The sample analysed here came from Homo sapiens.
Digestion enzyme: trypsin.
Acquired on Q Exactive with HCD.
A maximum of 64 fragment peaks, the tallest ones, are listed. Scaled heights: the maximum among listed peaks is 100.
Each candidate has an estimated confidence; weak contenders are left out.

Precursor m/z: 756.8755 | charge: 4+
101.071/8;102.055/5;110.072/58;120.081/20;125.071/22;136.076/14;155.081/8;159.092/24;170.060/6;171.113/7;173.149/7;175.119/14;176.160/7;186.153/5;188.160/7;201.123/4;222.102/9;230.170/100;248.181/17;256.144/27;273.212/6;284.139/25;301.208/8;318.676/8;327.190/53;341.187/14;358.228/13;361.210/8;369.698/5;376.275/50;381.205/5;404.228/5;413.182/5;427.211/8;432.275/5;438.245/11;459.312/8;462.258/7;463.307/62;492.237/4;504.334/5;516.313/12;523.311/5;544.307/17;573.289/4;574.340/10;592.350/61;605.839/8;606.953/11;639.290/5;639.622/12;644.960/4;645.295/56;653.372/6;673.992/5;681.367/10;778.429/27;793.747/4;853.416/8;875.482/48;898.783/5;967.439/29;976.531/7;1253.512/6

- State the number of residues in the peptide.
  20 residues in total.

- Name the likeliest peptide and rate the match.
  [+229.1629]-AGWHGDK[+229.1629]CEFQCDITPWESK[+229.1629] [firm]

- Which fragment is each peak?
  101.07	imm(Q)
102.06	imm(E)
110.07	imm(H)
120.08	imm(F)
159.09	imm(W)
230.17	whole tag
256.14	int(PW-CO)
273.21	a1
284.14	int(PW)
301.21	b1
341.19	b4^2
358.23	b2
369.70	b5^2
376.28	y1
381.21	y4-NH3^2
404.23	b7^3
413.18	int(PWE)
427.21	b6^2
438.25	y5^2
463.31	y2
516.31	a3
544.31	b3
573.29	b11^3
574.34	y3-H2O
592.35	y3
605.84	b7^2
653.37	a4
681.37	b4
778.43	y4
853.42	b6
875.48	y5
976.53	y6

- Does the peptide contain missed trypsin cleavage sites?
  1 missed: after K7.